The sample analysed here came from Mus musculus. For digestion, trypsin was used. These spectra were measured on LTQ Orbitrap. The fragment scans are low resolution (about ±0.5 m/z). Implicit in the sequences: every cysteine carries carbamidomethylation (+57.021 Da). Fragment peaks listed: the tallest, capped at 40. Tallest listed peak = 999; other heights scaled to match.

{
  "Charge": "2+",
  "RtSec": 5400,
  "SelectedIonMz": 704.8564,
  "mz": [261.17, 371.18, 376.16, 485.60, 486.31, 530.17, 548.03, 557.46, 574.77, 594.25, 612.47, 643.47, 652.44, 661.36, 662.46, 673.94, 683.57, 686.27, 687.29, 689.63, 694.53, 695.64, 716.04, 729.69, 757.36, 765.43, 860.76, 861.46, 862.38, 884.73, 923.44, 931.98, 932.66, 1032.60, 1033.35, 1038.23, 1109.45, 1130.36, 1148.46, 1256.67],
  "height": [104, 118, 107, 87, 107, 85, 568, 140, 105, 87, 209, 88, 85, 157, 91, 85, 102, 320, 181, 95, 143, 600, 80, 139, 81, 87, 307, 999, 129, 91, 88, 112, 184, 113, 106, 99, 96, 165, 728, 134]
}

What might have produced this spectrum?
FLDTAFDLDAFK[+6.0201]
Est. probability: 0.99

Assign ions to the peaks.
y_3 +AFK[+6.0201] at 371.18 | y_4 +D at 486.31 | y_7 +FDL at 861.46 | y_8 +A at 932.66 | y_9 +T at 1033.35 | y_10 +D at 1148.46 | y_10 2+ at 574.77 | b_2 +FL at 261.17 | b_3 +D at 376.16 | b_5 +TA at 548.03 | b_8 +FDL at 923.44 | b_10 +DA at 1109.45 | b_11 +F at 1256.67 | b_5-H2O at 530.17 | prec-H2O 2+ at 695.64 | y_7 13C at 862.38

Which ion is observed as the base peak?
m/z 861.46 = y_7; the last 7 residues (FDLDAFK), charge 1+.

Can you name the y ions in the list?
y3, y4, y7, y8, y9 and y10.

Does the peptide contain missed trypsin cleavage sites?
No site was missed.